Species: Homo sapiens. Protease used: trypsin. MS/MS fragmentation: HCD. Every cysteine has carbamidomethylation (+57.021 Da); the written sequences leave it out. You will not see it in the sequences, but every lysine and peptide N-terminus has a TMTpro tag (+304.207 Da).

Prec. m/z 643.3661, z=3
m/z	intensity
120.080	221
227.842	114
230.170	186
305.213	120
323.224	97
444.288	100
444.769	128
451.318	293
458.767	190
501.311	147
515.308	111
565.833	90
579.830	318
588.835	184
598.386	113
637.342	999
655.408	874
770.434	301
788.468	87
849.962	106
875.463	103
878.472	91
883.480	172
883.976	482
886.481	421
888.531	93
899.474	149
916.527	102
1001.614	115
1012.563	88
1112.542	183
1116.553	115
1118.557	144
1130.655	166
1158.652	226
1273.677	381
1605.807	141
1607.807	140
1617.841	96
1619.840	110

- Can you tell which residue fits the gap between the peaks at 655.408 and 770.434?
  The step is 115.026; asparagine (N) with deamidation has residue mass 115.027 and matches it.

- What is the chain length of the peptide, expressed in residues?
  Residues: 11.

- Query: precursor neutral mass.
  1927.076 Da = 3 × (m/z − 1.00728).

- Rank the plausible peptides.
  RAQQQLEN(deam)GFK - 99%

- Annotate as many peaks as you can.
  imm(F) 120.080
cleaved tag 305.213
y1 451.318
b5(2+) 458.767
b6(2+) 515.308
b7(2+) 579.830
y2 598.386
b8(2+) 637.342
y3 655.408
y4 770.434
b4 788.468
a5 888.531
y5 899.474
b5 916.527
y6 1012.563
a7 1130.655
b7 1158.652
b8 1273.677

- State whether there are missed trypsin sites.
  The chain stayed uncut after R1, which makes 1.